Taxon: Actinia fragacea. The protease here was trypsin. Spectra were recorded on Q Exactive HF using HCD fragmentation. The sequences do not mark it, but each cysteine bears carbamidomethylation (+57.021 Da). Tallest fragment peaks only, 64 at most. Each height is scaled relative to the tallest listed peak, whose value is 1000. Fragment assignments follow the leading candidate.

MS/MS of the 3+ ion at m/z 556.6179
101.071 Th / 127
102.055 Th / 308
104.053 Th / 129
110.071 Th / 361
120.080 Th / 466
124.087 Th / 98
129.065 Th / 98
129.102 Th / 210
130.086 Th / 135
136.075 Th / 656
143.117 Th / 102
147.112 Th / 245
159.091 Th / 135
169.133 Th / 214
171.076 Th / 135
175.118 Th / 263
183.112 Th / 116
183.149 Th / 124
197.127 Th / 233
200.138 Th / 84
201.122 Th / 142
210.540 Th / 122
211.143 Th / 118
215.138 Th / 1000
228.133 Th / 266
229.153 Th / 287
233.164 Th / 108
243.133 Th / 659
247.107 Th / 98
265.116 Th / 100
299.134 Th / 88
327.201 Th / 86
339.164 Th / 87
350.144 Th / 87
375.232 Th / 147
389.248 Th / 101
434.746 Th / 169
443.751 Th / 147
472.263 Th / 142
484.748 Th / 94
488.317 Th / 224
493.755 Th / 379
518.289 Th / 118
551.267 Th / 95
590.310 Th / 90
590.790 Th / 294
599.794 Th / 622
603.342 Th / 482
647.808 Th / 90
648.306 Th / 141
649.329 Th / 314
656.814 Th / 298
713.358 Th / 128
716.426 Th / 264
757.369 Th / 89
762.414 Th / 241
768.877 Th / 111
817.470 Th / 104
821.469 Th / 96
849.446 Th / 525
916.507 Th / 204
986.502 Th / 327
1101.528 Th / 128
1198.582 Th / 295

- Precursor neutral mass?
  Using (m/z − 1.00728) × 3, the mass is 1666.832 Da.

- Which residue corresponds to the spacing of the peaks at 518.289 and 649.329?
  The step is 131.040; methionine (M) has residue mass 131.040 and matches it.

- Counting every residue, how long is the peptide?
  14 residues long.

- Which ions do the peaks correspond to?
  215.138  a2
243.133  b2
599.794  y10^2
849.446  y7
493.755  y8^2
110.071  imm(H)
986.502  y8
649.329  y5
102.055  imm(E)
656.814  y11^2
1198.582  y10
590.790  y10-H2O^2
228.133  int(IN)
175.118  y1
762.414  y6
201.122  int(SI)
648.306  y11-NH3^2
104.053  imm(M)
1101.528  y9
713.358  y12^2
518.289  y4
183.112  int(SI-H2O)
768.877  y13-H2O^2
389.248  y3
551.267  y9^2
484.748  y8-H2O^2
647.808  y11-H2O^2
350.144  int(PDH)
200.138  int(IN-CO)

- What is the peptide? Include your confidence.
  - LEINPDHSIMETLR (confidence 99%)

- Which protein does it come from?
  Heat shock protein HSP 90-alpha-like (LOC116301725, A0A6P8IJR4, Actinia tenebrosa), residues 628 to 641.

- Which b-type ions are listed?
  b2.

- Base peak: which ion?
  m/z 215.138 = a2; the first 2 residues (LE), charge 1+, minus CO.

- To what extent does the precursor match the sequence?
  The mass error is -1.8 ppm, as the calculated m/z is 556.6189.